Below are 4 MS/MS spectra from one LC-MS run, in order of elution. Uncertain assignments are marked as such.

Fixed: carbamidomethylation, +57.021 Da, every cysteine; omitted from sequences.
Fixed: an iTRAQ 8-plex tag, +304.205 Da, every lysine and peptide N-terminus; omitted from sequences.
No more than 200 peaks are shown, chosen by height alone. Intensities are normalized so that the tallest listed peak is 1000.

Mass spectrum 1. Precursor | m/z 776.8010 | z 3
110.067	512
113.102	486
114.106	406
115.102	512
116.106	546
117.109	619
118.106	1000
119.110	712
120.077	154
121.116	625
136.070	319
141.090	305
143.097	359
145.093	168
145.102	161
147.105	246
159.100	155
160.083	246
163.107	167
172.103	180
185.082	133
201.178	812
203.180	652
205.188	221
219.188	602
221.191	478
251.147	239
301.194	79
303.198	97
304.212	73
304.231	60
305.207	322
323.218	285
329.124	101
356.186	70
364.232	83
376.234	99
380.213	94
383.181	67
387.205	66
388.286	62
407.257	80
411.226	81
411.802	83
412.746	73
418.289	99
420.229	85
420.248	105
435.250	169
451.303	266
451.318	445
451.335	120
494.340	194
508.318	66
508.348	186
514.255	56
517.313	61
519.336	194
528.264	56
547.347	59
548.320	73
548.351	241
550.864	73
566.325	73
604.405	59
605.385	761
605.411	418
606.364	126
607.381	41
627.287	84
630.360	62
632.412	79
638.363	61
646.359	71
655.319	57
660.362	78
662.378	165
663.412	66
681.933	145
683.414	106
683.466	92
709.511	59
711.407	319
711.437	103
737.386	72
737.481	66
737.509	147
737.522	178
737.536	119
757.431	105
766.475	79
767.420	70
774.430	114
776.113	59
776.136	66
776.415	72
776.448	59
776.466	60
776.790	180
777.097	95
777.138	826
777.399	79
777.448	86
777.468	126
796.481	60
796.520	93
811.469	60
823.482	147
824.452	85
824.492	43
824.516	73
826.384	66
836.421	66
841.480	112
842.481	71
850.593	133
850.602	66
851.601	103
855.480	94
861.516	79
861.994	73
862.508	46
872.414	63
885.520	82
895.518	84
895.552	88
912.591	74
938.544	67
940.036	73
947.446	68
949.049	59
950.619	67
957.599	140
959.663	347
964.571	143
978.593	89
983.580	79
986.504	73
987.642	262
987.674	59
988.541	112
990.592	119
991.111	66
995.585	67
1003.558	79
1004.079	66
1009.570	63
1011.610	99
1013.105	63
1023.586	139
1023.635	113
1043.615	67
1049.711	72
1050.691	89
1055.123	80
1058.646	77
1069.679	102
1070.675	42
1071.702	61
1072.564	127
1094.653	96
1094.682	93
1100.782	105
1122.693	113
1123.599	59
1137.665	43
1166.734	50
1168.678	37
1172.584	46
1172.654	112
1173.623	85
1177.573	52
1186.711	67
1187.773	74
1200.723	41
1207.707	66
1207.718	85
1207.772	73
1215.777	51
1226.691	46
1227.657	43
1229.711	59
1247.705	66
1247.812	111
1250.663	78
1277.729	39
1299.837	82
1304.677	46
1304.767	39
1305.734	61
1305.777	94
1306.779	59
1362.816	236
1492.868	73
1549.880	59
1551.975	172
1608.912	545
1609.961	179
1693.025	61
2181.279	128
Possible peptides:
#1 KIHLFDMDIPGK isolated at M+2: 0.99
Precursor neutral mass: 2327.381 Da (M+2 peak)
Order taken from the database: M7-D8
Fragment assignments: reporter ion (118.106) | y3 (605.385) | reporter ion (119.110) | reporter ion (121.116) | reporter ion (117.109) | reporter ion (116.106) | b8 (1608.912) | reporter ion (115.102) | reporter ion (113.102) | y1 (451.318) | reporter ion (114.106) | a3 (959.663) | b3 (987.642) | b6 (1362.816) | b3²⁺ (494.340) | y2 (508.348) | b1 (737.509) | b6²⁺ (681.933) | b2 (850.593) | b5 (1247.812) | b2 13C (851.601) | y3²⁺ (303.198) | b4²⁺ (550.864) | b11²⁺ (938.544) | a1 (709.511)

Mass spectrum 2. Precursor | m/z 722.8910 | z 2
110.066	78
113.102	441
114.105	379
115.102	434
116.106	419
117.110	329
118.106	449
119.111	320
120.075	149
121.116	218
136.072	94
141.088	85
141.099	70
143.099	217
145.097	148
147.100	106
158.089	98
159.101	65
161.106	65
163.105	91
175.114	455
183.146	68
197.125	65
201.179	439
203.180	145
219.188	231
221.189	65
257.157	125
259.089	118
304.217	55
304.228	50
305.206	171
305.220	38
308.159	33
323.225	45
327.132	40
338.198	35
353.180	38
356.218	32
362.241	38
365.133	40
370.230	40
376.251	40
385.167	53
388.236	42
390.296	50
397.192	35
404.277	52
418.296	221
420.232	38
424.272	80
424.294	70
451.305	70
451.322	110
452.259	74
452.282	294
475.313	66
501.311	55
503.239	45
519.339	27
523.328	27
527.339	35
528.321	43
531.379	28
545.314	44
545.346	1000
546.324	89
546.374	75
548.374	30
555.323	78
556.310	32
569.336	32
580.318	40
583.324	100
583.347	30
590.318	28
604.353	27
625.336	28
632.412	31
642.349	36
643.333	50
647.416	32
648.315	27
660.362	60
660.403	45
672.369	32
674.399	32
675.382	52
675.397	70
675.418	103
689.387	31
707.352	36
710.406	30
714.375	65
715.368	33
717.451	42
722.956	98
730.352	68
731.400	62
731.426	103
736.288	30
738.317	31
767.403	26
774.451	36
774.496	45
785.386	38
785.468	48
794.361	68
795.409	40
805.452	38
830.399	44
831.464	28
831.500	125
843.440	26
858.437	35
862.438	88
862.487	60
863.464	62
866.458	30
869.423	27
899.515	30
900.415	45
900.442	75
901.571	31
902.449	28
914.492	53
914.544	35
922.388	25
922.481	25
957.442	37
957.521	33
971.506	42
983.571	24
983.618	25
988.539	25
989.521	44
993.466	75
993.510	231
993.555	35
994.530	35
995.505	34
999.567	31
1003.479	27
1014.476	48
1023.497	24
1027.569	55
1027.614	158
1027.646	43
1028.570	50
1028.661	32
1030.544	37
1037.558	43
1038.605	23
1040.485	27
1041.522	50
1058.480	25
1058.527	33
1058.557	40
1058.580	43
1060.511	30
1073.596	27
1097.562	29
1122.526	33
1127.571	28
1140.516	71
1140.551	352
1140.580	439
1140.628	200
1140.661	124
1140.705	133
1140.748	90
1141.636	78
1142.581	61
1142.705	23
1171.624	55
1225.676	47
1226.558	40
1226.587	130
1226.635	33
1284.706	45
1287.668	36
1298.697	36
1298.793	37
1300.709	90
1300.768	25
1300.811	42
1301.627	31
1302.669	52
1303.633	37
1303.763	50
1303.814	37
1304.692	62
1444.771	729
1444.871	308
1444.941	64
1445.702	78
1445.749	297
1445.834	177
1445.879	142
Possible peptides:
#1 FMMAN[Deamidated]GTLVR: 0.98
Precursor neutral mass: 1443.767 Da
Order taken from the database: L8-R10
Fragment assignments: y5 (545.346) | reporter ion (118.106) | reporter ion (113.102) | reporter ion (115.102) | reporter ion (116.106) | reporter ion (114.105) | reporter ion (117.110) | reporter ion (119.111) | b1 (452.282) | reporter ion (121.116) | y2-NH3 (257.157) | b2 (583.324) | y1-NH3 (158.089) | y8 (862.438) | a2 (555.323) | y9 (993.466) | a1 (424.294) | b3 (714.375) | y7 (731.400) | y6 (660.362) | y6-NH3 (643.333) | b5 (900.415) | y5-NH3 (528.321) | b4 (785.386) | b6 (957.442) | y6-H2O (642.349) | b7-H2O (1040.485) | b7 (1058.480)

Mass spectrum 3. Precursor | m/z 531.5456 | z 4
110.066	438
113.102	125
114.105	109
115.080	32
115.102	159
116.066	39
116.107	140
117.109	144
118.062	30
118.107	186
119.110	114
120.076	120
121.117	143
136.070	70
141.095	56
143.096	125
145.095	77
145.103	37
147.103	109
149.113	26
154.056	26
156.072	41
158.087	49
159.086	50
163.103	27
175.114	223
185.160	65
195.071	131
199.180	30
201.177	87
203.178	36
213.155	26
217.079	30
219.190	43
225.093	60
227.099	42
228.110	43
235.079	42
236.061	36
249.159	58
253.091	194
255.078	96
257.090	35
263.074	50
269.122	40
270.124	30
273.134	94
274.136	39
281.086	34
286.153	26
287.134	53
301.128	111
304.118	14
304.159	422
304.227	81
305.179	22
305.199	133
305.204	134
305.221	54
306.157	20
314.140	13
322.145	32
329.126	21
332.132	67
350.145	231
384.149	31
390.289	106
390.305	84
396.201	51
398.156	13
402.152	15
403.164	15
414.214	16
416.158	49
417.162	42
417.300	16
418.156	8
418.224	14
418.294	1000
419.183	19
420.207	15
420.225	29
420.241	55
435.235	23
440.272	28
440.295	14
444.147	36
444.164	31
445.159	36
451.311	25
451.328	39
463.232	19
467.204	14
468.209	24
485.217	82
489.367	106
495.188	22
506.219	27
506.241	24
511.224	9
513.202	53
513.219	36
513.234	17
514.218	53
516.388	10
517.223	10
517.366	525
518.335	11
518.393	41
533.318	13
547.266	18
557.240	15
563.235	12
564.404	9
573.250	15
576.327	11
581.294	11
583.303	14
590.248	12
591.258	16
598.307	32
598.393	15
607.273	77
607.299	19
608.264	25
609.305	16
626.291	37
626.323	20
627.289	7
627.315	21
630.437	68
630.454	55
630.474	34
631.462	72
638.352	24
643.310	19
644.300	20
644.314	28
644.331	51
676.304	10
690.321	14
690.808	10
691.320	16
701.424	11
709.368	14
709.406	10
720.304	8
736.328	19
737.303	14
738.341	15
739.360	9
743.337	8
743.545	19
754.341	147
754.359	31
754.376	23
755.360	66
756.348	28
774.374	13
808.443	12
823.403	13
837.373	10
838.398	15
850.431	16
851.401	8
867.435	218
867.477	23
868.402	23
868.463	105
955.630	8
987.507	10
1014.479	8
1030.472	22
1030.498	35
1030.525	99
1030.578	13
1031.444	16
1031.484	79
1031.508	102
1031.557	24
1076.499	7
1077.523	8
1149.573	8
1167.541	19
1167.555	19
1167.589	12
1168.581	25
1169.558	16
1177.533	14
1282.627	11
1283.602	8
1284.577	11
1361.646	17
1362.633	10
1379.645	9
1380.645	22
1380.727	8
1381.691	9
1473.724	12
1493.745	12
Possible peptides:
#1 LVIIPDHYIFTSDER isolated at M+1: 0.99
Precursor neutral mass: 2122.153 Da (M+1 peak)
Order taken from the database: P5-D6, E14-R15
Fragment assignments: b1 (418.294) | b2 (517.366) | y2 (304.159) | int. PDH (350.145) | y7 (867.435) | reporter ion (118.107) | reporter ion (115.102) | y6 (754.341) | reporter ion (117.109) | reporter ion (121.117) | reporter ion (116.107) | reporter ion (113.102) | reporter ion (119.110) | reporter ion (114.105) | a2 (489.367) | a1 (390.305) | y5 (607.273) | b3 13C (631.462) | b3 (630.454) | y2-NH3 (287.134) | int. DHY (416.158) | int. PDHYI (626.291) | y4 (506.219) | y2-H2O (286.153) | y8 (1030.472) | y11 13C (1380.645) | b4 (743.545) | int. IPDH (463.232) | y3 (419.183) | y6-H2O (736.328) | y9 (1167.541) | int. HYI (414.214) | y12-NH3²⁺ (738.341) | y6-NH3 (737.303) | y11²⁺ (690.321) | y5-NH3 (590.248) | y11 (1379.645) | b6 (955.630) | int. PDHYI 13C (627.289)

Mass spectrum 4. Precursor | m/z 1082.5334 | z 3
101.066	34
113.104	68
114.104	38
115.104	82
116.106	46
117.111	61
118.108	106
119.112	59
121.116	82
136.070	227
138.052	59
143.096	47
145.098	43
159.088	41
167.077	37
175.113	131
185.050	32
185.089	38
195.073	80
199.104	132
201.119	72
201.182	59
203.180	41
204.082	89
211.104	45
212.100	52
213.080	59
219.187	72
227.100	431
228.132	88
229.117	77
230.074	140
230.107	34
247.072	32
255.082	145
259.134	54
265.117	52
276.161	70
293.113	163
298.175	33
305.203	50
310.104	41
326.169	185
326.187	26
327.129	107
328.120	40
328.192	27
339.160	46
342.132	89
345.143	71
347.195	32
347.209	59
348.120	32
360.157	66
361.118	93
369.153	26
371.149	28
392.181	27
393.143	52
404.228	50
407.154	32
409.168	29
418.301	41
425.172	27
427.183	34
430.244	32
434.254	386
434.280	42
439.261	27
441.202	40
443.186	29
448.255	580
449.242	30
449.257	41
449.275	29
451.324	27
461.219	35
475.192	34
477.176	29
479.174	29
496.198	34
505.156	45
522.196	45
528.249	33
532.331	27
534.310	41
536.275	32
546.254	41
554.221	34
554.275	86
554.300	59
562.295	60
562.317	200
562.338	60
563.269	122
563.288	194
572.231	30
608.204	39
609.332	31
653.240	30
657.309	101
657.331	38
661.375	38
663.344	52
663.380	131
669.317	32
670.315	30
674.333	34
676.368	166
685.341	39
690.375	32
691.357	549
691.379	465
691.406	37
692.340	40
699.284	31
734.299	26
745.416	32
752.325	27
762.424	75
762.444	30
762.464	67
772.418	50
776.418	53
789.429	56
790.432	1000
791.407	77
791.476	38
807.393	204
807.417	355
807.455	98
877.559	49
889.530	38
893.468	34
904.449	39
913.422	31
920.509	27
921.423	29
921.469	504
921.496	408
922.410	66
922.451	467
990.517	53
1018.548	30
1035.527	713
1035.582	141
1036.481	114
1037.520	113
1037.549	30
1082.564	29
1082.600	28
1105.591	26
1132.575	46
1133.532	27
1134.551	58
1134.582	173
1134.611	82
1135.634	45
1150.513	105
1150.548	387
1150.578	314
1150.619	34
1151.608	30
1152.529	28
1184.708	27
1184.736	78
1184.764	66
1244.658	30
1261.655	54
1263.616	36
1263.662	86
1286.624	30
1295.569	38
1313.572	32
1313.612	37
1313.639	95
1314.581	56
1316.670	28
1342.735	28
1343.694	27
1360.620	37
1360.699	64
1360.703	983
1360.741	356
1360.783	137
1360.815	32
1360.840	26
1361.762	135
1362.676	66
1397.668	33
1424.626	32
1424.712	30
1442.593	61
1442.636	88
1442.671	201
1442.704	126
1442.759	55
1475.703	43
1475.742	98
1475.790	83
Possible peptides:
#1 EQEVMN[Deamidated]NYEVQTDPEVLDMLDTATR: 0.60
#2 EQEVMNN[Deamidated]YEVQTDPEVLDMLDTATR: 0.35
Precursor neutral mass: 3244.578 Da
Fragment assignments for the first candidate: b4 (790.432) | y9 (1035.527) | y4 (448.255) | b3 (691.357) | b5 (921.469) | b7 (1150.548) | b1 (434.254) | y7 (807.393) | b2 (562.317) | int. PEV (326.169) | y10 (1134.582) | y6 (676.368) | y5 (563.269) | b6 (1036.481) | int. QTD-H2O (327.129) | reporter ion (118.108) | int. MN[Deamidated]N (361.118) | int. DPE (342.132) | b9 (1442.636) | reporter ion (115.104) | reporter ion (121.116) | int. QTD (345.143) | y2 (276.161) | reporter ion (113.104) | int. EVM (360.157) | y12 (1360.699) | reporter ion (117.111) | reporter ion (119.112) | y3 (347.209) | int. N[Deamidated]NY (393.143) | b4-H2O (772.418) | reporter ion (116.106) | y13 (1475.703) | y5-NH3 (546.254) | a2 (534.310) | y4 13C (449.257) | int. DPEV (441.202) | b5-NH3 (904.449) | b8-H2O (1295.569) | reporter ion (114.104) | b8 (1313.612) | y11 (1263.616) | b3-NH3 (674.333) | a5 (893.468) | y4-H2O (430.244) | b9-H2O (1424.626) | b7-NH3 (1133.532) | int. YEV (392.181)

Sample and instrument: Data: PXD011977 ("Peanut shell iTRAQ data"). Sample: Arachis hypogaea. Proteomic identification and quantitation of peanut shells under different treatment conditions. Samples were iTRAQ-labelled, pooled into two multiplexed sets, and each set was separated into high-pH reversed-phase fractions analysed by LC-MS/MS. The protein sample was treated with trypsin for digestion. Data were collected on TripleTOF 5600.